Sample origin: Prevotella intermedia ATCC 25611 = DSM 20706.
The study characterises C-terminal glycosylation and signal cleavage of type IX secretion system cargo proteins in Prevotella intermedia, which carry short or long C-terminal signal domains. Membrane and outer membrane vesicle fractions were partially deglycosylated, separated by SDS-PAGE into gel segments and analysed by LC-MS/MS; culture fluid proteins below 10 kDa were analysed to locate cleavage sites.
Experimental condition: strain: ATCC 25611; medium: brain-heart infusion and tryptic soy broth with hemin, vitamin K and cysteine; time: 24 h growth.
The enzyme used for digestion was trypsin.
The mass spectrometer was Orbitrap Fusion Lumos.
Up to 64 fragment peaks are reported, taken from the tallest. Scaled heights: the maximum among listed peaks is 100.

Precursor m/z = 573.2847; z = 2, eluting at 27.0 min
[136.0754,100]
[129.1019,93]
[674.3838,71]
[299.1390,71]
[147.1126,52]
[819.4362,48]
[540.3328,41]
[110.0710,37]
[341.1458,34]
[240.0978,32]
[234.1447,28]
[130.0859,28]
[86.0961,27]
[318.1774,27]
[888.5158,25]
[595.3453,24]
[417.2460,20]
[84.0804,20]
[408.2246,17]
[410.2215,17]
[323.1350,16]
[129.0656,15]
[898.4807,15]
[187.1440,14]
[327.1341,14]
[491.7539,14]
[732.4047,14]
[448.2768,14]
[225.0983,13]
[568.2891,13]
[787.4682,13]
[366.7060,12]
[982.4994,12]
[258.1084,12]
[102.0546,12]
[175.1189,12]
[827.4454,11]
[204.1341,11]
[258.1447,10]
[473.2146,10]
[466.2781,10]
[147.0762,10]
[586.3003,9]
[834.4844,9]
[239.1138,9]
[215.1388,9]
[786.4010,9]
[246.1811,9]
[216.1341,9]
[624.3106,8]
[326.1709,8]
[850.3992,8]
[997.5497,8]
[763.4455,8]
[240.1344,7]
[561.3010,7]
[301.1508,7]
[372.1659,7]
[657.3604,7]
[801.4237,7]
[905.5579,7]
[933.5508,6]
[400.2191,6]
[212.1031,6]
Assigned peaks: 147.1126 [y1]; 234.1447 [y2]; 448.2768 [y4]; 595.3453 [y5]; 732.4047 [y6]; 366.7060 [y6++]; 819.4362 [y7]; 410.2215 [y7++]; 982.4994 [y8]; 491.7539 [y8++]; 327.1341 [b2]; 129.1019 [y1-H2O]; 130.0859 [y1-NH3]; 216.1341 [y2-H2O]; 801.4237 [y7-H2O]; 299.1390 [a2]; 187.1440 [TL-CO internal]; 215.1388 [TL internal]; 225.0983 [SH internal]; 372.1659 [SHF internal]; 473.2146 [SHFT internal]; 84.0804 [K-NH3 immonium]; 86.0961 [L/I immonium]; 110.0710 [H immonium]; 136.0754 [Y immonium]
Proposed peptide: YYSHFTLSK
Assignment confidence: high
Calculated monoisotopic mass: 1144.5553 Da | Precursor error: -0.4 ppm | Intensity explained: 55% | Bond coverage: 7 of 8 | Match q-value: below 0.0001 | Measured neutral mass: 1144.555 Da | Residues whose order the peaks leave open: T6-L7
Likely co-fragmented peptide: EQTITGVVNGK, charge 2, m/z 573.31; its peaks: 204.1341 [y2]; 258.1084 [b2]; 318.1774 [y3]; 417.2460 [y4]; 674.3838 [y7]; 787.4682 [y8]; 888.5158 [y9]